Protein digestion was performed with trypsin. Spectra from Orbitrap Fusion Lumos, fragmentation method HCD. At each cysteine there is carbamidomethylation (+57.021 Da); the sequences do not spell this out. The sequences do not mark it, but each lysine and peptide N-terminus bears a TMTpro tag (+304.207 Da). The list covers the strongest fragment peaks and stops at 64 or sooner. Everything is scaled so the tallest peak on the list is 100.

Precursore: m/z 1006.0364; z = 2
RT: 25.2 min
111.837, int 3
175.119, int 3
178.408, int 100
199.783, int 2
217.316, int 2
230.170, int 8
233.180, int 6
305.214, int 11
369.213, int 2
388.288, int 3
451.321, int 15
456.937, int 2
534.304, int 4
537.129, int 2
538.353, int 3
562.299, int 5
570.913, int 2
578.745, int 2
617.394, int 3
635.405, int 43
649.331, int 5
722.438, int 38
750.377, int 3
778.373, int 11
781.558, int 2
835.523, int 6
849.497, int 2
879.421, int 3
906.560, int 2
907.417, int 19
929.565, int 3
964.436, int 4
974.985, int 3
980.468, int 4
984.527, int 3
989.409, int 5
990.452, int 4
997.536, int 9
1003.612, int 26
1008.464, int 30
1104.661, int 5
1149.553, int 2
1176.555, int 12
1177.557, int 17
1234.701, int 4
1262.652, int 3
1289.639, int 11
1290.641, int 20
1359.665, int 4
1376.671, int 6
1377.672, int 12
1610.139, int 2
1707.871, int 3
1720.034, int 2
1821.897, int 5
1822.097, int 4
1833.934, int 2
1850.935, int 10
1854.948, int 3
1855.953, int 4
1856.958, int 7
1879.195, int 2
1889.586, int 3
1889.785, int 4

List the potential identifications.
PCSEETPAISPSK
How sure: very high, 99%

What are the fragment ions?
- y3, 635.41
- y4, 722.44
- b6, 1008.46
- y7, 1003.61
- b5, 907.42
- b8 iso1, 1177.56
- y1, 451.32
- b8, 1176.56
- b9, 1289.64
- tag ion, 305.21
- b4, 778.37
- b10, 1376.67
- y5, 835.52
- b2, 562.30
- y8, 1104.66
- b3, 649.33
- a6, 980.47
- a2, 534.30
- b6-H2O, 990.45
- a4, 750.38
- y3-H2O, 617.39
- a5, 879.42
- y2, 538.35
- y6, 906.56
- int PAIS, 369.21

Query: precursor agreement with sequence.
Calculated m/z: 1006.0367; error: -0.3 ppm.

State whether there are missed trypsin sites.
No.

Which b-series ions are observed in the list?
b2, b3, b4, b5, b6, b8, b9 and b10.

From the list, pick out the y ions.
y1, y2, y3, y4, y5, y6, y7 and y8.